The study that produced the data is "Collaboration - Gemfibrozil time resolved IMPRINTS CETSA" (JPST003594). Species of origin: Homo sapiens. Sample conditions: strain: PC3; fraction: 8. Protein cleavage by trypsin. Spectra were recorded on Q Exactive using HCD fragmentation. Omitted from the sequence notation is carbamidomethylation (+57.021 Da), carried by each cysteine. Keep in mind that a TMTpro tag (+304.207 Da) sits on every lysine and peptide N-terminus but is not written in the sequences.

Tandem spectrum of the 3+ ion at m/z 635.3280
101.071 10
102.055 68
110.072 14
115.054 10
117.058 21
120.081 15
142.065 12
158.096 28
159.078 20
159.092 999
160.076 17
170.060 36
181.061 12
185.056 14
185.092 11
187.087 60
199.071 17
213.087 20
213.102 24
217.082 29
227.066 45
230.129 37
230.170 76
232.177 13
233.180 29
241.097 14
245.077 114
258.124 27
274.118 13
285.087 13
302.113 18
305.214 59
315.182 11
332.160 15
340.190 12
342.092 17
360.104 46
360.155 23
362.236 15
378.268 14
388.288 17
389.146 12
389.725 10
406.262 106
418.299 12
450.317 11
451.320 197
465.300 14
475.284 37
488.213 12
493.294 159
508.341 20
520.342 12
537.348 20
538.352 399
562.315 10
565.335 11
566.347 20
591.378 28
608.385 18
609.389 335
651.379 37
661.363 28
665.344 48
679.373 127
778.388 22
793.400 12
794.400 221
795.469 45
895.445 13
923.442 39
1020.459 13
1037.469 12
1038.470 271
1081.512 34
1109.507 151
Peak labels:
mz,ion
451.320,y1 +K
538.352,y2 +S
609.389,y3 +A
795.469,y4 +W
406.262,b1 +T
493.294,b2 +S
679.373,b3 +W
794.400,b4 +D
923.442,b5 +E
1038.470,b6 +D
1109.507,b7 +A
520.342,y2-18
591.378,y3-18
389.725,y4-17^2+
475.284,b2-18
661.363,b3-18
1020.459,b6-18
378.268,a1
465.300,a2
651.379,a3
895.445,a5
1081.512,a7
159.078,internal AS
217.082,internal DE-28
227.066,internal DE-18
230.129,internal AW-28
245.077,internal DE
258.124,internal AW
274.118,internal SW
302.113,internal WD
342.092,internal DED-18
360.104,internal DED
389.146,internal SWD
102.055,Imm-E
159.092,Imm-W
305.214,intact tag
Candidate sequences:
1) TSWDEDAWASK (very strong, 99%)
Modifications: only the fixed ones | Molecular formula: C73[13C]14H128N16[15N]4O27 | Monoisotopic mass: 1902.9609 Da | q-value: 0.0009 | Protein match: Vinculin (VCL, P18206) | Location: 251-261 | Taxon: Homo sapiens | Precursor neutral mass: 1902.962 Da | Order taken from the database: none